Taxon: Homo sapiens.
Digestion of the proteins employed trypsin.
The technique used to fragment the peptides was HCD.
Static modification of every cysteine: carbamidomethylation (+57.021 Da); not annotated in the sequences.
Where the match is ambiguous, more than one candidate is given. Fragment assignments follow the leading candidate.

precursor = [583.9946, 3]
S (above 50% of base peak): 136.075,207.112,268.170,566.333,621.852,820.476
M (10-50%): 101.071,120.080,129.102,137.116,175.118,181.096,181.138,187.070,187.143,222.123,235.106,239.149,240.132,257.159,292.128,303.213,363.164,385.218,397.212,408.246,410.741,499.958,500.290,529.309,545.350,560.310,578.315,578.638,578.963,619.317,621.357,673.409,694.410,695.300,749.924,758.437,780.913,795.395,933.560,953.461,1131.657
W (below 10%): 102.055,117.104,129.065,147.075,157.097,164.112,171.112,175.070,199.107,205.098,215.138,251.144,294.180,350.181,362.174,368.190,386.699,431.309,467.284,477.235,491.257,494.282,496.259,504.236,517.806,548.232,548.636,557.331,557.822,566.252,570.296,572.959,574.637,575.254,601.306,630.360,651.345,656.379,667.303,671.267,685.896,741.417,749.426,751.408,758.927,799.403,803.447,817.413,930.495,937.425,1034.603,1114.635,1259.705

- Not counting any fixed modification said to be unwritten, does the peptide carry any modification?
  None.

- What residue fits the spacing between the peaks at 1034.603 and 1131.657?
  Gap: 97.054 | Match: proline (P) | Residue mass: 97.053

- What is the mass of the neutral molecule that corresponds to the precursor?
  From (m/z − 1.00728) × 3 we get 1748.962 Da.

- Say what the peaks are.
  y1 175.118; y2 303.213; y3 431.309; y4 545.350; y5 673.409; y6 820.476; y6++ 410.741; y7 933.560; y7++ 467.284; y8 1034.603; y8++ 517.806; y9 1131.657; y9++ 566.333; y10 1259.705; y10++ 630.360; y11++ 694.410; y12++ 758.437; b2 235.106; b3 363.164; b4 491.257; b5 619.317; b7 817.413; b8 930.495; y5-NH3 656.379; y6-NH3 803.447; y9-NH3 1114.635; y9-H2O++ 557.331; y9-NH3++ 557.822; y10-H2O++ 621.357; y10-NH3++ 621.852; y11-NH3++ 685.896; y12-H2O++ 749.426; y12-NH3++ 749.924; b5-H2O 601.306; b7-H2O 799.403; a2 207.112; precursor-NH3+++ 578.315; internal PT-CO 171.112; internal PT-H2O 181.096; internal TI-CO 187.143; internal PT 199.107; internal TI 215.138; internal QK 257.159; internal YQ 292.128; internal QKQ 385.218; Q immonium 101.071; F immonium 120.080; Y immonium 136.075

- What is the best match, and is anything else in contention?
  * AYQKQPTIFQNKKR (almost certain)

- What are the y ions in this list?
  y1, y2, y3, y4, y5, y6, y7, y8, y9, y10, y11 and y12.

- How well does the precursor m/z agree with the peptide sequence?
  Calculation gives m/z 583.9968, hence an error of -3.8 ppm.

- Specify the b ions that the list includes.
  b2, b3, b4, b5, b7 and b8.

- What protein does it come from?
  Small ribosomal subunit protein uS17 (RPS11, P62280), residues 9 to 22.